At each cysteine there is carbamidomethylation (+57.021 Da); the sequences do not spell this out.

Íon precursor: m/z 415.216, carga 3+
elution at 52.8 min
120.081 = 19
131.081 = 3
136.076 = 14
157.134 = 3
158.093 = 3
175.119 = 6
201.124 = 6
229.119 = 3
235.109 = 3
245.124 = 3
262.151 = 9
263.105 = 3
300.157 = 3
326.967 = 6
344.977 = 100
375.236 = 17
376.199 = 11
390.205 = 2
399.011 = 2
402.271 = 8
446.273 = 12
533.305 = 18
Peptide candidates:
  FDIAYTSALSR - 0.99
Modified residues: none
Intensity explained: 48%
Bond coverage: 6 of 10
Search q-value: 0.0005
From protein: 2,3-bisphosphoglycerate-dependent phosphoglycerate mutase (gpmA, Q576R3)
Location: 51-61
Neutral mass: 1242.626 Da
Order not fixed by the main ion series: F1-D2, I3-T6
Assignments: {"imm(F)": 120.081, "imm(Y)": 136.076, "y1-NH3": 158.093, "y1": 175.119, "int. LS": 201.124, "int. DI": 229.119, "a2": 235.109, "y2-NH3": 245.124, "y2": 262.151, "b2": 263.105, "int. DIA": 300.157, "y3": 375.236, "y7-H2O++": 390.205, "y4": 446.273, "y5": 533.305}

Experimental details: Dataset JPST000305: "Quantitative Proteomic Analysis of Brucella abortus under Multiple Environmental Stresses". Species sampled: Brucella abortus. For digestion, trypsin was used. Spectra from Q Exactive.